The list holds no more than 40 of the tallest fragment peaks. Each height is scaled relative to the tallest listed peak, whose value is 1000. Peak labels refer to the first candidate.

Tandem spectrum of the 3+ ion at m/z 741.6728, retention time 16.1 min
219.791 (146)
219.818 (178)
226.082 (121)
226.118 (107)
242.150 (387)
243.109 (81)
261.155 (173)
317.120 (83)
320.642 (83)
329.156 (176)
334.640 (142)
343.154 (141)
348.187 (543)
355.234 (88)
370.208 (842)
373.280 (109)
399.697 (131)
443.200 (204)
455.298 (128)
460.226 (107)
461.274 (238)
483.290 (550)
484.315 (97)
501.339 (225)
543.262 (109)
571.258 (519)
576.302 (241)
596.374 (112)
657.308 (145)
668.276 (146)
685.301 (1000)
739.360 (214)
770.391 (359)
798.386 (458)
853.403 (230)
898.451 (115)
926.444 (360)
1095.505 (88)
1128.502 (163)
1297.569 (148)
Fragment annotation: 261.16 -> y2 +NK, 348.19 -> y3 +S, 461.27 -> y4 +I, 576.30 -> y5 +D, 739.36 -> y6 +Y, 853.40 -> y7 +N, 1095.51 -> y9 +NQ, 1297.57 -> y11 +SD, 329.16 -> b3 +RGD, 443.20 -> b4 +N, 571.26 -> b5 +Q, 685.30 -> b6 +N, 343.15 -> b6++, 798.39 -> b7 +L, 399.70 -> b7++, 926.44 -> b8 +Q, 1128.50 -> b10 +SD, 668.28 -> b6-NH3, 334.64 -> b6-NH3++, 543.26 -> a5, 657.31 -> a6, 770.39 -> a7, 898.45 -> a8, 242.15 -> internal-LQ, 243.11 -> internal-NQ
Peptide: RGDNQNLQSDNQNYDISNK
Confidence: 99%
Other candidates: none
Bonds covered: 13 of 18; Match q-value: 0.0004; Protein match: Vacuolar protein sorting-associated protein 9, putative (PF3D7_0815800, Q8IAZ5); Organism: Plasmodium falciparum; Precursor neutral mass: 2221.997 Da; Stretches of unproven order: R1-D3, S9-D10, N11-Q12, N18-K19

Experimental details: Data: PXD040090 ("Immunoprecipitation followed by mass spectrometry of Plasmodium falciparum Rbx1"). This one is from Plasmodium falciparum 3D7. The sample: treatment: Myc-Trap immunoprecipitation; extract: anti-Myc immunoprecipitate eluate. Enzymatic digestion was performed using trypsin. MS2 spectra: HCD, acquired on Q Exactive HF.